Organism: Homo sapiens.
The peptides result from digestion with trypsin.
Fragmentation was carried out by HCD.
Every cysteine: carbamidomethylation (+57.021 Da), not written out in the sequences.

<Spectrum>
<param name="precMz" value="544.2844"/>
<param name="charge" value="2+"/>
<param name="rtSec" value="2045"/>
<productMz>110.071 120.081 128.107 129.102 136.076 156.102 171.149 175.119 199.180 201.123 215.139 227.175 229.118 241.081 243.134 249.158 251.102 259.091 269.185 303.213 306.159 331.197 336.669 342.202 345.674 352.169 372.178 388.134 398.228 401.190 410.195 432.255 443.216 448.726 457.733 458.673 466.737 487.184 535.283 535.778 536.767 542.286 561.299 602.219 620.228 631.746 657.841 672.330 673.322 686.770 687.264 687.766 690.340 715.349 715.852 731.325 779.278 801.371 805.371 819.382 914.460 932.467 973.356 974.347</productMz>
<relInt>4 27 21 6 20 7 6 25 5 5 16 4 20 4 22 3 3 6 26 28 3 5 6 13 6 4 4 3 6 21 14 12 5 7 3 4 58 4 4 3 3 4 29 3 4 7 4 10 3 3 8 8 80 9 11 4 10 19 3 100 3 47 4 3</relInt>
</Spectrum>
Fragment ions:
128.107,a1
156.102,b1
175.119,y1
215.139,int LE-CO
241.081,int EE-H2O
243.134,int LE
259.091,int EE
269.185,b2
303.213,y2
336.669,y5-H2O++
345.674,y5++
372.178,int LEE
388.134,int EEE
398.228,b3
401.190,y6-H2O++
410.195,y6++
432.255,y3
457.733,y7-H2O++
466.737,y7++
535.283,precursor-H2O++
561.299,y4
672.330,y5-H2O
690.340,y5
801.371,y6-H2O
819.382,y6
914.460,y7-H2O
932.467,y7
What it could be: {"(ac)-LLEEEEKR": "very strong, 99%"}
Elemental formula: C46H78N12O18
Monoisotopic mass: 1086.5557 Da
Precursor mass error: -1.3 ppm
Explained intensity: 71%
Bond coverage: 7 of 7
Order taken from the database: none